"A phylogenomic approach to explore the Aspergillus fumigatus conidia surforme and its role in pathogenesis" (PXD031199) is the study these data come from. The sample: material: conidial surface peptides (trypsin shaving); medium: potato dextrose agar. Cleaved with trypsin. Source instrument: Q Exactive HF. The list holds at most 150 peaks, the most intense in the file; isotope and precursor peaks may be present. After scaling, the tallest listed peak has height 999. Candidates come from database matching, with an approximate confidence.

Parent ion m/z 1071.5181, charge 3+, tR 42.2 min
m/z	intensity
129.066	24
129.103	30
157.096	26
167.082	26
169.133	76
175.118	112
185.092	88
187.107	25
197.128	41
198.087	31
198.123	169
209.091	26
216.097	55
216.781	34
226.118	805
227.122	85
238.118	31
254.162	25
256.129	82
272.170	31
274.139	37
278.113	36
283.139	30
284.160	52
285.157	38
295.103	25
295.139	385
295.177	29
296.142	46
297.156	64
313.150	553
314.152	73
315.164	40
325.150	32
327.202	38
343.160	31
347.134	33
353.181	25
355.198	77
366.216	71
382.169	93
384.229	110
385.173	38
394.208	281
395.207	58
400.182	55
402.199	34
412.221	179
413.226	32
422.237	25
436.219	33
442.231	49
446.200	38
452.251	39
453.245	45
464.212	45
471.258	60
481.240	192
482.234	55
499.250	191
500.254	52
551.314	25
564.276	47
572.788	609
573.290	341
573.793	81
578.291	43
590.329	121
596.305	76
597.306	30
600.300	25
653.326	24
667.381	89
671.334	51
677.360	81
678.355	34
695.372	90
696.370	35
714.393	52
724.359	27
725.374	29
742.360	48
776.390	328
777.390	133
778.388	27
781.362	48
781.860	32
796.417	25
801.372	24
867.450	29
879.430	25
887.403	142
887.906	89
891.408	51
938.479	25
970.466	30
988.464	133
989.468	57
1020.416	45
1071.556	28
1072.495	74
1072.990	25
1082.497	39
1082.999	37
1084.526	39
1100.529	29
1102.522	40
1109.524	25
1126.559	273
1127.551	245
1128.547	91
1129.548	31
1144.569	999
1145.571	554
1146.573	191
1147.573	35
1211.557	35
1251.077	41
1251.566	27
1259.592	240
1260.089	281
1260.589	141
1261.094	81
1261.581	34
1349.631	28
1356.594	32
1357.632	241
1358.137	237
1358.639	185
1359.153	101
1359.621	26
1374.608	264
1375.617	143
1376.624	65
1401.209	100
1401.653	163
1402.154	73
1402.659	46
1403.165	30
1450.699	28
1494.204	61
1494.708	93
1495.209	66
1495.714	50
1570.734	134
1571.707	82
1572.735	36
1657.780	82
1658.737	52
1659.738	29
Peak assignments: 157.096: int(SP-CO), 167.082: int(SP-H2O), 169.133: int(PV-CO), 175.118: y(1), 185.092: int(SP), 187.107: int(SV), 197.128: int(PV), 198.087: int(QS-H2O), 198.123: a(2), 209.091: b(2)-NH3, 216.097: int(QS), 226.118: b(2), 227.122: b(2) 13C, 238.118: int(PSA-H2O), 254.162: int(PR), 256.129: int(PSA), 274.139: int(SVS), 284.160: int(VSP), 285.157: a(3), 295.139: b(3)-H2O, 296.142: b(3)-H2O 13C, 297.156: int(QSV-H2O), 313.150: b(3), 314.152: b(3) 13C, 315.164: int(QSV), 355.198: int(VPSA), 394.208: b(4)-H2O, 402.199: int(QSVS), 412.221: b(4), 413.226: b(4) 13C, 442.231: int(PSAVS), 452.251: int(PVPSA), 471.258: a(5), 481.240: b(5)-H2O, 499.250: b(5), 500.254: b(5) 13C, 551.314: int(PVPSAV), 564.276: y(10)-NH3 2+, 572.788: y(10) 2+, 573.290: y(10) 2+ 13C, 573.793: y(10) 2+ 13C2, 578.291: b(6)-H2O, 590.329: y(5), 596.305: b(6), 597.306: b(6) 13C, 667.381: a(7), 677.360: b(7)-H2O, 695.372: b(7), 696.370: b(7) 13C, 776.390: y(7), 777.390: y(7) 13C, 778.388: y(7) 13C2, 781.362: y(14) 2+, 781.860: y(14) 2+ 13C, 891.408: y(8), 1082.497: y(21) 2+, 1082.999: y(21) 2+ 13C, 1126.559: y(10)-H2O, 1144.569: y(10), 1145.571: y(10) 13C, 1146.573: y(10) 13C2, 1147.573: y(10) 13C3, 1251.077: y(25)-NH3 2+, 1259.592: y(11), 1260.589: y(11) 13C, 1450.699: y(29) 2+, 1494.204: y(30) 2+, 1494.708: y(30) 2+ 13C, 1495.209: y(30) 2+ 13C2, 1495.714: y(30) 2+ 13C3
Possible peptides:
1. PQSVSPVPSAVSSAAASQTSNDPRDGESQVTR, probable, 90%
Mods: none; Molecular formula: C130H214N42O53; Monoisotopic mass: 3211.5341 Da; Bond coverage: 14 of 31; Source protein: non-specific serine/threonine protein kinase (ALT_6388, A0AAN4TCQ4); Location: 3-34; Observed mass: 3211.532 Da; Residues the ladder does not order: P1-Q2, P8-V11, S12-Q18, T19-N21, P23-R24, G26-E27, S28-T31